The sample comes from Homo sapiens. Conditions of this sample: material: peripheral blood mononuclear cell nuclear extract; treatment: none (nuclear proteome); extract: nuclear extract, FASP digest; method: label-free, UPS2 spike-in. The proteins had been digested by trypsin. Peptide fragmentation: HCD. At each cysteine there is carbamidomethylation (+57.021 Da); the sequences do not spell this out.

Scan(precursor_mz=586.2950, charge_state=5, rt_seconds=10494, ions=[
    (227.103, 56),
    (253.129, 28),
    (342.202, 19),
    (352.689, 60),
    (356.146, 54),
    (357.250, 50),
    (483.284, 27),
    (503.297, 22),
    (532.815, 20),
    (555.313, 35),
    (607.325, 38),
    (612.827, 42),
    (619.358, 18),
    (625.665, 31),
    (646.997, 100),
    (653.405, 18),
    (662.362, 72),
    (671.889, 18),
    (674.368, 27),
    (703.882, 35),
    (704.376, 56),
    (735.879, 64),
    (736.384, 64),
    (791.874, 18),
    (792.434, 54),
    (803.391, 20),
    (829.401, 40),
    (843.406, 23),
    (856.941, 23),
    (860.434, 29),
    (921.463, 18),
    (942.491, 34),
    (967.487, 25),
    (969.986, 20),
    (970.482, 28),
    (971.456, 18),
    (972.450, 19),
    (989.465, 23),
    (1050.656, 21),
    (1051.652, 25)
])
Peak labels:
- y3 +PLK, 357.250
- y6 +PAQ, 653.405
- y9^2+ +NWR, 555.313
- y10^2+ +D, 612.827
- y11^2+ +V, 662.362
- y12^2+ +M(+15.99), 735.879
- y14^2+ +EL, 856.941
- y15^2+ +E, 921.463
- y16^2+ +P, 969.986
- y16^3+, 646.997
- b4, 503.297
- b6 +NG, 674.368
- b8 +EG, 860.434
- b9 +E, 989.465
- y12-CH4SO^2+, 703.882
- b8-NH3, 843.406
- b9-H2O, 971.456
- b9-NH3, 972.450
- internal-EP, 227.103
- internal-EPE, 356.146
- y12^2+ 13C, 736.384
- y16^2+ 13C, 970.482
Top hit: KLNFNGEGEPEELM(+15.99)VDNWRPAQPLK, 99%
Molecular formula: C129H199N35O41S
Calculated monoisotopic mass: 2926.4283 Da
Share of listed intensity explained: 61%
Protein: Carbonic anhydrase 2 (CA2, P00918)
Taxon: Homo sapiens
Observed mass: 2926.439 Da
Residues whose order the peaks leave open: K1-F4, N5-G6, E7-G8, E12-L13, N17-R19, P20-Q22, P23-K25